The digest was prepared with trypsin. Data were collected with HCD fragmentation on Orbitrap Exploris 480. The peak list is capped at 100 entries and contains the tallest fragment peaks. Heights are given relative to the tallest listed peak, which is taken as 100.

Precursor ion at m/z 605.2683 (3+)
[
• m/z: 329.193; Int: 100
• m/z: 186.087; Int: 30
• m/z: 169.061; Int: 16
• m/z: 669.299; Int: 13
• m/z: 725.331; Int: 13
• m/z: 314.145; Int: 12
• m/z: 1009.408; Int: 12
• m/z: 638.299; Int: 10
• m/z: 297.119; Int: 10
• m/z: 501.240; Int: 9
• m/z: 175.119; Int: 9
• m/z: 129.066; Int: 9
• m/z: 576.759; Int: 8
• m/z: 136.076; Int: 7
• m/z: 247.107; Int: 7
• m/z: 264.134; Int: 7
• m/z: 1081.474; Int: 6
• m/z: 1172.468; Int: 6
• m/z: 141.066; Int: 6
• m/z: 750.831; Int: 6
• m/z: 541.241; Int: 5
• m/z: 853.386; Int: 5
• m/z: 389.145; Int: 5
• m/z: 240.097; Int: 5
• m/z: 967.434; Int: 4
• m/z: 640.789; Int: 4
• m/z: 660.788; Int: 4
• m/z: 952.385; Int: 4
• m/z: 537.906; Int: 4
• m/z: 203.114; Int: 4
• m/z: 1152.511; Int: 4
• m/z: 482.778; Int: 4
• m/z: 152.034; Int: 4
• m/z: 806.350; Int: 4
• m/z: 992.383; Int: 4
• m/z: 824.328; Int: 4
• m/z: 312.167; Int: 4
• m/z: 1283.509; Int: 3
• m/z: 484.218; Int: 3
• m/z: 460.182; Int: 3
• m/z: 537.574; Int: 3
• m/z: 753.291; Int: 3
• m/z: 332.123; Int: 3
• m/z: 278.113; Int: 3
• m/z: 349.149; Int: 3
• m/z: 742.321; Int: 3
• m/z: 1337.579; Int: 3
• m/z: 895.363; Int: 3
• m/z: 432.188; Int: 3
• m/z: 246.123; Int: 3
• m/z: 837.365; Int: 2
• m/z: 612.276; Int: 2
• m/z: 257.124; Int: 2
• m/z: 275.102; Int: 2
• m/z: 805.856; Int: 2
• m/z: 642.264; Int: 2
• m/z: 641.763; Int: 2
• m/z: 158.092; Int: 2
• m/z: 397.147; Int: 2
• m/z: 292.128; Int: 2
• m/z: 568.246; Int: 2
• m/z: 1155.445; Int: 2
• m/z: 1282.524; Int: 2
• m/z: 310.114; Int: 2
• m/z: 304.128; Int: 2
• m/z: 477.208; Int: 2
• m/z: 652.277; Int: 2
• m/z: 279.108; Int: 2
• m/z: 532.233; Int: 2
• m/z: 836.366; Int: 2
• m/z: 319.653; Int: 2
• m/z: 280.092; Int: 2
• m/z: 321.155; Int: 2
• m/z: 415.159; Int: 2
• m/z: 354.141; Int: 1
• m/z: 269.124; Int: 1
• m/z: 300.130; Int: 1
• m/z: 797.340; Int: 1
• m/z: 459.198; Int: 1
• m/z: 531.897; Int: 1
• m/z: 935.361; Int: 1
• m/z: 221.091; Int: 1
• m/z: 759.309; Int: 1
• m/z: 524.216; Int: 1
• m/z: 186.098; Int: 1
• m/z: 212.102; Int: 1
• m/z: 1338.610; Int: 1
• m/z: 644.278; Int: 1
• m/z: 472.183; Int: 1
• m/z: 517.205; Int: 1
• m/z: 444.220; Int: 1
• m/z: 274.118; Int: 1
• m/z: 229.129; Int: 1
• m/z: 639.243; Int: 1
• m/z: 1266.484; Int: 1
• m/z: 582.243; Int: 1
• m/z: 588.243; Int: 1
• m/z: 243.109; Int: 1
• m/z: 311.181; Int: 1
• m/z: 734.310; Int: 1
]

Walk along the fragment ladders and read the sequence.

A neutral mass of 1812.783 Da follows from the precursor at m/z 605.2683 with charge 3+.

With water plus a proton (19.018) as the starting point, the y ladder from the C-terminus reads:
y1 175.119: +156.101 = R
y3 329.193: +154.074 = a gap that may be G + P (this step gives no order)
y4 444.220: +115.027 = D
y5 501.240: +57.020 = G
y6 638.299: +137.059 = H
y7 725.331: +87.032 = S
y8 853.386: +128.055 = Q
y9 967.434: +114.048 = N
y10 1081.474: +114.040 = N
y11 1152.511: +71.037 = A
Beyond the last y ion, up to the whole peptide (MH+): 661.28 = an unread stretch

Take a proton (1.007) as the start and read the b series from the N-terminus:
b2 186.087: +185.080 = a gap that may be A + N, or G + Q (this step gives no order)
b3 314.145: +128.058 = Q
b4 477.208: +163.063 = Y

From b 477.208, y 1152.511 and the neutral mass: 185.08 = a gap that may be A + N, or G + Q (this step gives no order)

These singly charged ions give only part of the sequence: (185.080 Da)QY(185.08 Da)ANNQSHGD(154.074 Da)R.

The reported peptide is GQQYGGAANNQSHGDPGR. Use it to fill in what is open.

185.080: GQ, 185.080 by calculation
185.08: GGA, 185.080 by calculation
154.074: PG, 154.074 by calculation
Total: 1812.789 Da calculated, 1812.783 Da from the precursor.

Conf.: secure, 99%
Marked peaks:
- y3, 329.193
- b2, 186.087
- b2-NH3, 169.061
- y14++, 669.299
- y7, 725.331
- b3, 314.145
- y6, 638.299
- b3-NH3, 297.119
- y5, 501.240
- y1, 175.119
- internal-GA, 129.066
- y11++, 576.759
- immonium Y, 136.076
- internal-QY-CO, 264.134
- y10, 1081.474
- y15++, 750.831
- y10++, 541.241
- y8, 853.386
- y9, 967.434
- y13++, 640.789
- y14-NH3++, 660.788
- y11, 1152.511
- y16-NH3++, 806.350
- y3-NH3, 312.167
- y9++, 484.218
- b4-NH3, 460.182
- internal-YGG, 278.113
- internal-QYG, 349.149
- y15-NH3++, 742.321
- y12++, 612.276
- internal-QQ, 257.124
- y16-H2O++, 805.856
- a2, 158.092
- internal-SHGD, 397.147
- internal-QY, 292.128
- y11-NH3++, 568.246
- internal-HGD, 310.114
- b4, 477.208
- y10-H2O++, 532.233
- y8-NH3, 836.366
- y6++, 319.653
- internal-ANN, 300.130
- b4-H2O, 459.198
- internal-YG, 221.091
- b7-H2O, 644.278
- b5-NH3, 517.205
- y4, 444.220
- internal-QQ-CO, 229.129
- internal-NQ, 243.109
- y3-H2O, 311.181